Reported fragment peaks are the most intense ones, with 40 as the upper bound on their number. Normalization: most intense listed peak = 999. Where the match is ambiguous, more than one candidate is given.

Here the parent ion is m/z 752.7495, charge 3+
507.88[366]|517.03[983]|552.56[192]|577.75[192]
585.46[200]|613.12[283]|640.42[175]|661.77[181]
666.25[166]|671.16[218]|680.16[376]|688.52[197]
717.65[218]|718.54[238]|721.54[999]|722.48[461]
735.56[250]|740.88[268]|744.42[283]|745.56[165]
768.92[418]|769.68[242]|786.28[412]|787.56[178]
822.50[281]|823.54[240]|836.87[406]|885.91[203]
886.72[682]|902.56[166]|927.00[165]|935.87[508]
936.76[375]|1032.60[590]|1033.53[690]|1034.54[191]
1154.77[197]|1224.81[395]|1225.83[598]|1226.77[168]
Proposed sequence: ASEVVVTKPIEAPLTPTSSTTK
How sure: 90%
Mods: none
Theoretical neutral mass: 2255.2260 Da
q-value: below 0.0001
Precursor neutral mass: 2255.227 Da
Order not fixed by the main ion series: A1-V4, K8-E11, P16-K22
Peak labels:
517.03,y10^2
552.56,y11^2
577.75,b11^2
585.46,b6
613.12,b12^2
661.77,b13^2
721.54,y7
722.48,y7 M+1
768.92,b15^2
786.28,y15^2
822.50,y8
836.87,y16^2
885.91,y17^2
935.87,y18^2
1032.60,y10
1224.81,b12

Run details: The study's record names Bathymodiolus thermophilus and Bathymodiolus azoricus. The protease used was trypsin. Fragments were measured at unit resolution, so match them within 0.5 m/z.